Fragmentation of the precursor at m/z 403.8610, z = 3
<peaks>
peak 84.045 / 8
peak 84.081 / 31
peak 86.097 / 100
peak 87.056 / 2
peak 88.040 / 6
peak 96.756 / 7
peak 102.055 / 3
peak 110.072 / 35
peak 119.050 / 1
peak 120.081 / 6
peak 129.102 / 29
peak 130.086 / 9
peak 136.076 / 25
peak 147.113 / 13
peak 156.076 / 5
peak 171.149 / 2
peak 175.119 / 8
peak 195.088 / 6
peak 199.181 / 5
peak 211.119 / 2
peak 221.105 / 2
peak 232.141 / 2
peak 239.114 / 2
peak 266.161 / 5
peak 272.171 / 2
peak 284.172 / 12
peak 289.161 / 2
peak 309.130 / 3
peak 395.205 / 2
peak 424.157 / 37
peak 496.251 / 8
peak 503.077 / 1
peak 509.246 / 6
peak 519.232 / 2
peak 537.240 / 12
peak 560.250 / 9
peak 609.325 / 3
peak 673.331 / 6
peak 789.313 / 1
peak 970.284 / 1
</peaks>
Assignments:
147.113: y1
284.172: y2
560.250: y4
673.331: y5
195.088: b2
309.130: b3
424.157: b4
537.240: b5
129.102: y1-H2O
130.086: y1-NH3
266.161: y2-H2O
395.205: y3-H2O
496.251: y4-CH4SO
519.232: b5-H2O
509.246: a5
84.045: immonium E-H2O
84.081: immonium K-NH3
86.097: immonium L/I
87.056: immonium N
88.040: immonium D
102.055: immonium E
110.072: immonium H
Best match: HGNDLLM(ox)EHK
Estimated confidence: confident
Formula: C50H80N16O17S; Intensity explained: 81%; Bonds covered: 7 of 9; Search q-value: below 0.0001; Measured neutral mass: 1208.561 Da

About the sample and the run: Organism: Trichoplax sp. H2. The sample: material: whole animals. Protease for the digest: trypsin. Acquisition: HCD on Q Exactive.